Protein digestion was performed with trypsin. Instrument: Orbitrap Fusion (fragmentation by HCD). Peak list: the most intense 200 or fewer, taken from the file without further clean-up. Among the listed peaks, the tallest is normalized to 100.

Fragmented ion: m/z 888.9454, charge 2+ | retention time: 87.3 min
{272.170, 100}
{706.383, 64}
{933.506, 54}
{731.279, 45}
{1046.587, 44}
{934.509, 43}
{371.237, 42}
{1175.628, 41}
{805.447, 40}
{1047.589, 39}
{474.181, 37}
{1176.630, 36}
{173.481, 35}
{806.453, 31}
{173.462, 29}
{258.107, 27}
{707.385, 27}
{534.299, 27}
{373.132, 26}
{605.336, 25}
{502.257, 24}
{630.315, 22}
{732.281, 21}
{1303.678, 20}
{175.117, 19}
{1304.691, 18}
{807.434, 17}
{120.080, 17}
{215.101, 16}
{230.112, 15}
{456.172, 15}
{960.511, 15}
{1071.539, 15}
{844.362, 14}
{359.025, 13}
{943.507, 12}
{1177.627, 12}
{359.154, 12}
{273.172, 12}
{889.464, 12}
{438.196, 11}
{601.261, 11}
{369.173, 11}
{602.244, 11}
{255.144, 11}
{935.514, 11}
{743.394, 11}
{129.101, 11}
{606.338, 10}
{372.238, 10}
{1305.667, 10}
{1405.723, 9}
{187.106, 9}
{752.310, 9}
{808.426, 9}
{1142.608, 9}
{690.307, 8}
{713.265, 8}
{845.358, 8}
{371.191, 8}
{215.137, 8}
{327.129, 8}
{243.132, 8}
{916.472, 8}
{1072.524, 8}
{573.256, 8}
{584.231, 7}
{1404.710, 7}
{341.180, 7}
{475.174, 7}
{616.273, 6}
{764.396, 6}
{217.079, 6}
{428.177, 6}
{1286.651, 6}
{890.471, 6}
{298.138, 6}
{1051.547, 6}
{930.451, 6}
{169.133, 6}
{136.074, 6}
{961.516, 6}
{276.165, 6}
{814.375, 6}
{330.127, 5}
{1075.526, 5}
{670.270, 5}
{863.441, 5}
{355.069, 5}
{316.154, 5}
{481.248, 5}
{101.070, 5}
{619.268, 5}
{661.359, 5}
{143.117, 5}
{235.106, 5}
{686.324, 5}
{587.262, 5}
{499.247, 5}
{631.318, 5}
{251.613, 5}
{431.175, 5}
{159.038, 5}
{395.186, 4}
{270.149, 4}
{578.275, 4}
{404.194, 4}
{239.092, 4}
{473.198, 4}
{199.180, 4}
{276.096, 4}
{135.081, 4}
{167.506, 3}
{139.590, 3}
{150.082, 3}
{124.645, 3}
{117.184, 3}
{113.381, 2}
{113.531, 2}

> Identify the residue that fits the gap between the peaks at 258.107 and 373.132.
The peaks are 115.025 apart, matching aspartate (D) with residue mass 115.027.

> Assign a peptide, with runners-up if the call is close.
[Carbamyl]-DVDTQELQVTAYVPR (prob. 0.90)

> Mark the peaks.
y1 = 175.117, y2 = 272.170, y3 = 371.237, y4 = 534.299, y5 = 605.336, y6 = 706.383, y7 = 805.447, y8 = 933.506, y9 = 1046.587, y10 = 1175.628, b1 = 159.038, b2 = 258.107, b3 = 373.132, b4 = 474.181, b6 = 731.279, b7 = 844.362, y2-NH3 = 255.144, b4-H2O = 456.172, b5-H2O = 584.231, b6-H2O = 713.265, a2 = 230.112, int. VD-CO = 187.106, int. VD = 215.101, int. EL-CO = 215.137, int. DT = 217.079, int. AY = 235.106, int. EL = 243.132, int. TQE = 359.154, int. QEL = 371.191, int. QELQ = 499.247, imm Q = 101.070, imm Y = 136.074, y2 iso1 = 273.172, y3 iso1 = 372.238, y5 iso1 = 606.338, y6 iso1 = 707.385, b6 iso1 = 732.281, y7 iso1 = 806.453, b7 iso1 = 845.358, y8 iso1 = 934.509, y8 iso2 = 935.514, y9 iso1 = 1047.589, y10 iso1 = 1176.630, y10 iso2 = 1177.627

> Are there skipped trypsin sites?
No missed cleavages.

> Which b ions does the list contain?
b1, b2, b3, b4, b6 and b7.

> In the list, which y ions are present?
y1, y2, y3, y4, y5, y6, y7, y8, y9 and y10.

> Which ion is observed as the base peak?
What appears at m/z 272.170 is y2, namely the last 2 residues (PR), charge 1+.